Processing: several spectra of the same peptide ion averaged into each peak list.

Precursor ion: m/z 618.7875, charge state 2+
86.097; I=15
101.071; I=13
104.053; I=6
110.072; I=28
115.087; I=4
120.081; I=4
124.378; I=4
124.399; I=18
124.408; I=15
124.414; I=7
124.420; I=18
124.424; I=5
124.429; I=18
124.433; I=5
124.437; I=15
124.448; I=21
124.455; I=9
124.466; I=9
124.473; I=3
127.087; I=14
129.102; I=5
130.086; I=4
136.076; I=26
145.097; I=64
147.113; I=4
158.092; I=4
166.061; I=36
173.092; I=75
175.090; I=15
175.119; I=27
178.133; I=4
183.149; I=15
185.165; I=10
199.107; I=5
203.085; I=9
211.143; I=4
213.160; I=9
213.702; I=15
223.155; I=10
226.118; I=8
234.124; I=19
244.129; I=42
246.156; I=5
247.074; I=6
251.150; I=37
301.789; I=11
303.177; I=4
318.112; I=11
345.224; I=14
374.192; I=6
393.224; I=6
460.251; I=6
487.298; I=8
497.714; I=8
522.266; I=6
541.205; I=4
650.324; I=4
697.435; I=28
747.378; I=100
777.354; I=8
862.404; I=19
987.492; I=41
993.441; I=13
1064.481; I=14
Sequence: TAAMDPQEFAR 0.99
Mods: none
Chemical formula: C52H81N15O18S
Matched intensity: 46%
Backbone bonds with an ion: 9 of 10
Stretches of unproven order: T1-A2
Fragment matches: 747.378 y6+, 173.092 b2+, 145.097 a2+, 244.129 b3+, 175.119 y1+, 862.404 y7+, 175.090 int AM-CO, 1064.481 y9+, 993.441 y8+, 101.071 Imm-Q, 318.112 int AMD, 203.085 int AM, 226.118 b3-H2O+, 522.266 y4+, 374.192 y6++, 393.224 y3+, 247.074 int MD, 104.053 Imm-M, 246.156 y2+, 120.081 Imm-F, 650.324 y5+, 158.092 y1-NH3+

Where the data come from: The biological source of the sample is Escherichia coli. The fragmentation method was HCD.